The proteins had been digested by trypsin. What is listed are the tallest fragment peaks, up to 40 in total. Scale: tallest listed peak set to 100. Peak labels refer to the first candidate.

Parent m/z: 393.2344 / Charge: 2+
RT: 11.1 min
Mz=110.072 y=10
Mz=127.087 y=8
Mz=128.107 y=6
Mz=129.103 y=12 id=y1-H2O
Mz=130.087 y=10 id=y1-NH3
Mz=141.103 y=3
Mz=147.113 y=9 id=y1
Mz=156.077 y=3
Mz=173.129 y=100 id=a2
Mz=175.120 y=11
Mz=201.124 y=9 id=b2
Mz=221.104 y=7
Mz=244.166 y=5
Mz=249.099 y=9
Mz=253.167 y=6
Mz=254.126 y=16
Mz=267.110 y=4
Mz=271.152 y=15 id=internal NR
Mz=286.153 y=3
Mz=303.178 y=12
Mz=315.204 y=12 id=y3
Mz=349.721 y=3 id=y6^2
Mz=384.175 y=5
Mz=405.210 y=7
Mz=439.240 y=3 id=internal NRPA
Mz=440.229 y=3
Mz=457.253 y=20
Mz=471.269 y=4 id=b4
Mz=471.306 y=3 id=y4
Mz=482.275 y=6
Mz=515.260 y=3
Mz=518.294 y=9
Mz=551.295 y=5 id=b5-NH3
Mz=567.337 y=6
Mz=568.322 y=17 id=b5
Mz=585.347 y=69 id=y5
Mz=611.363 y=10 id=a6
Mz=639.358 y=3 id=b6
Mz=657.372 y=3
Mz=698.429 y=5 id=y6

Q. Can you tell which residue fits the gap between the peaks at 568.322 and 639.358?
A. The difference is 71.036, which corresponds to alanine (A), residue mass 71.037.

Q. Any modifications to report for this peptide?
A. No modification to report.

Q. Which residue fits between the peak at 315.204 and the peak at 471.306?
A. The residue mass of arginine (R) is 156.101, which matches the gap of 156.102.

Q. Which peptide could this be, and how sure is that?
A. SINRPAK (0.99)

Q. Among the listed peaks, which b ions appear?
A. b2, b4, b5 and b6.

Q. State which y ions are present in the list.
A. y1, y3, y4, y5 and y6.

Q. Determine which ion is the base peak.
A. Peak at m/z 173.129, assigned a2: the first 2 residues (SI), charge 1+, minus CO.